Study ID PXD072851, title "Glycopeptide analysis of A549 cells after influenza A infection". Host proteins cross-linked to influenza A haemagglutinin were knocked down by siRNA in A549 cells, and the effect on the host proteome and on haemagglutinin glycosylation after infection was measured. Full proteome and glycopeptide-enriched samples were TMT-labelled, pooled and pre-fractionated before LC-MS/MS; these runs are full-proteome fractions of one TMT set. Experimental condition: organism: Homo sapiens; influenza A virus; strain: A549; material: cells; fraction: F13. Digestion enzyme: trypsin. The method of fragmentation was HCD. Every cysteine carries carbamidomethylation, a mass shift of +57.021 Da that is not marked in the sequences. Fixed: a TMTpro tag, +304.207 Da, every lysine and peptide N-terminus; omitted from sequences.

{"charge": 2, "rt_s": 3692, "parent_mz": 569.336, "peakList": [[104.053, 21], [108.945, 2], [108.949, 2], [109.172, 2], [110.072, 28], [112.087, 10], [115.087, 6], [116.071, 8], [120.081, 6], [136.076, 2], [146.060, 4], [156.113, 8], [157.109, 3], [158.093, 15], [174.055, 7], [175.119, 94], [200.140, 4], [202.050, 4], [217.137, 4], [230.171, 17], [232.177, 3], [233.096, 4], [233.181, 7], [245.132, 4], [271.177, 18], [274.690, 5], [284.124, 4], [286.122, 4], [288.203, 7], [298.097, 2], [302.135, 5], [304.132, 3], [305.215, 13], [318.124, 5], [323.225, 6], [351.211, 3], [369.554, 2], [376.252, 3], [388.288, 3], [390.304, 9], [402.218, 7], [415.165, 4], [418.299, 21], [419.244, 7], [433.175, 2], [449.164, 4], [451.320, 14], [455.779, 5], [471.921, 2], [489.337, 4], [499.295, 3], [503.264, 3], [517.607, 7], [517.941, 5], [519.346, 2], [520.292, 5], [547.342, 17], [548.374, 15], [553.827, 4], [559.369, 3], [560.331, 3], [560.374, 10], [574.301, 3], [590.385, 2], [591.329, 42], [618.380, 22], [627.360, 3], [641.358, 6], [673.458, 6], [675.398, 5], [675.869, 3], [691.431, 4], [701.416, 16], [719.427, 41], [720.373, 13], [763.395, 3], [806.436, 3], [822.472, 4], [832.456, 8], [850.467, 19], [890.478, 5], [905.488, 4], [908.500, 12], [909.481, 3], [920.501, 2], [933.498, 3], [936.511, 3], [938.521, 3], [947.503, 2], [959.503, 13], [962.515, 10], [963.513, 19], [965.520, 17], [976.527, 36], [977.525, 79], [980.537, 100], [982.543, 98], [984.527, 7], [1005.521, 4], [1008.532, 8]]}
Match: LEATMLR (99%)
Mods: only the fixed ones
Chemical formula: C43[13C]7H89N11[15N]2O14S
Monoisotopic mass: 1136.6548 Da
Intensity explained: 39%
Backbone bonds with an ion: 6 of 6
Protein match: Transducin beta-like protein 3 (TBL3, Q12788)
Location: 699-705
Assignments: imm M at 104.053, imm R-NH3 at 112.087, y1-H2O at 157.109, y1-NH3 at 158.093, y1 at 175.119, y2-NH3 at 271.177, int. EAT-H2O at 284.124, int. ATM-H2O at 286.122, y2 at 288.203, int. EAT at 302.135, int. ATM at 304.132, tag ion at 305.215, a1 at 390.304, y3-NH3 at 402.218, b1 at 418.299, y3 at 419.244, int. EATM at 433.175, y4-NH3 at 503.264, a2 at 519.346, y4 at 520.292, b2 at 547.342, precursor-H2O^2 at 560.331, y5-NH3 at 574.301, a3 at 590.385, y5 at 591.329, b3 at 618.380, a4 at 691.431, b4-H2O at 701.416, b4 at 719.427, y6 at 720.373, a5 at 822.472, b5-H2O at 832.456, b5 at 850.467